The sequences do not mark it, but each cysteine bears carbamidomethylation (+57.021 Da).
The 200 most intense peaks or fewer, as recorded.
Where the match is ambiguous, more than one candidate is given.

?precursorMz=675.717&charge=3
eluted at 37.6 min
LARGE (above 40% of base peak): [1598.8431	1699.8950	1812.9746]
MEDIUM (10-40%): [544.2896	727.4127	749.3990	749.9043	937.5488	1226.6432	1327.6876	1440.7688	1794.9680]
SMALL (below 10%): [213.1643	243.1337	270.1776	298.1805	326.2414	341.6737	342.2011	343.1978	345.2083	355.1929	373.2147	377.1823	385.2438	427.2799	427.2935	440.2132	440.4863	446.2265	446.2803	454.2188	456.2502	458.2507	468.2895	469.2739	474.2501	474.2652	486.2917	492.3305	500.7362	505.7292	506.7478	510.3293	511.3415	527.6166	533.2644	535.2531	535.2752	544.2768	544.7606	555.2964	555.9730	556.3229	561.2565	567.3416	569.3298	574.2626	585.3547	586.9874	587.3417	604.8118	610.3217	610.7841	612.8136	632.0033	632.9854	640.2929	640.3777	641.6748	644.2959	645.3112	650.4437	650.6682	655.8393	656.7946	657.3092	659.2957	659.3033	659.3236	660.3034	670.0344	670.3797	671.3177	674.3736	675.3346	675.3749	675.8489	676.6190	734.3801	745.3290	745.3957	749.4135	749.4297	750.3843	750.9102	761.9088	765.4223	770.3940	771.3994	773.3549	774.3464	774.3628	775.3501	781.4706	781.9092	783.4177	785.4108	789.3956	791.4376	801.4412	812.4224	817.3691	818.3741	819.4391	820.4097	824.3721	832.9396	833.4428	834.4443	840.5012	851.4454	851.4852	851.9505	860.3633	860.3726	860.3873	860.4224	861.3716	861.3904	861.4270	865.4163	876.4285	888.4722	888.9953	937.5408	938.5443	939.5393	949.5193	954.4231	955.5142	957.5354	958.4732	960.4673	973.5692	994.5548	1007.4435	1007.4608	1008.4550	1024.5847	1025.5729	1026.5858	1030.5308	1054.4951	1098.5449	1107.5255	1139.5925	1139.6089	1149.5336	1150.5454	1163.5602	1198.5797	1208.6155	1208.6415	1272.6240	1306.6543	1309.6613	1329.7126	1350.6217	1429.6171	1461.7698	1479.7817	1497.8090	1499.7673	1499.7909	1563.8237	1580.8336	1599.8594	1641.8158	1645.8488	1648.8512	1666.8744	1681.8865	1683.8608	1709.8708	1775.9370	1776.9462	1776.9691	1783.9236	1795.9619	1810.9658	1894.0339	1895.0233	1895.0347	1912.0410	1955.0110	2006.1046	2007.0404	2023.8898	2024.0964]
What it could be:
- LVLTTGLTSDSPISEHVKK, 99%
PTMs: none
Theoretical neutral mass: 2024.1154 Da
Matched intensity: 53%
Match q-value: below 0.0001
Source protein: 4-hydroxyphenylpyruvate dioxygenase (hppD, A0A3M7THX7)
Residues: 72-90
Protein's organism: Chryseobacterium nematophagum
Observed mass: 2024.129 Da
Order not fixed by the main ion series: H16-K19
Labelled peaks:
511.3415  y4
640.3777  y5
727.4127  y6
840.5012  y7
937.5488  y8
469.2739  y8 2+
1024.5847  y9
1139.6089  y10
1226.6432  y11
1327.6876  y12
1440.7688  y13
1497.8090  y14
749.3990  y14 2+
1598.8431  y15
1699.8950  y16
1812.9746  y17
1912.0410  y18
213.1643  b2
326.2414  b3
427.2935  b4
585.3547  b6
1208.6155  y11-H2O
604.8118  y11-H2O 2+
1309.6613  y12-H2O
655.8393  y12-NH3 2+
1479.7817  y14-H2O
1580.8336  y15-H2O
1681.8865  y16-H2O
1794.9680  y17-H2O
1894.0339  y18-H2O
510.3293  b5-H2O
670.0344  precursor-NH3 3+
749.9043  y14 2+ isotope
938.5443  y8 isotope
939.5393  y8 2nd isotope
1599.8594  y15 isotope
1795.9619  y17-H2O isotope
1895.0233  y18-H2O isotope
1895.0347  y18-H2O isotope

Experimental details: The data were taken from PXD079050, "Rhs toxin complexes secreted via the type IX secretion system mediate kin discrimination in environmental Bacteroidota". Organism(s): Chryseobacterium nematophagum. Conditions of this sample: material: culture supernatant (secreted proteins); time: overnight culture; extract: TCA precipitation. Digest: trypsin. The instrument in this experiment was timsTOF HT.